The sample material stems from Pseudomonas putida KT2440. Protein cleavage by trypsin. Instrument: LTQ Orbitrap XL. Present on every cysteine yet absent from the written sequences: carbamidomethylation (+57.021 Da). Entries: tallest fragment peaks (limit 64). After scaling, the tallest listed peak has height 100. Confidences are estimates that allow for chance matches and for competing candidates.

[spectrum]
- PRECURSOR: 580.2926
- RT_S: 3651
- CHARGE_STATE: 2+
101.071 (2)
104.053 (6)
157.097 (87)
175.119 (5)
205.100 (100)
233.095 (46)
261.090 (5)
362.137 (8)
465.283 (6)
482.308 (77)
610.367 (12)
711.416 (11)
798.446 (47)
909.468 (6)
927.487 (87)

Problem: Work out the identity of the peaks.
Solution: y1 +R (175.119), y4 +PPI (482.308), y5 +Q (610.367), y6 +T (711.416), y7 +S (798.446), y8 +E (927.487), b2 +TM (233.095), b3 +E (362.137), y4-NH3 (465.283), a2 (205.100), internal ME (261.090), imm(Q) (101.071), imm(M) (104.053)

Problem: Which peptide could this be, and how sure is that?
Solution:
  TMESTQPPIR: high

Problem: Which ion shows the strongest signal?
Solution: m/z 205.100 corresponds to a2, i.e. the first 2 residues (TM), charge 1+, minus CO.

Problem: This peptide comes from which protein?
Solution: Phenylalanine--tRNA ligase alpha subunit (pheS, Q88K23), residues 177 to 186.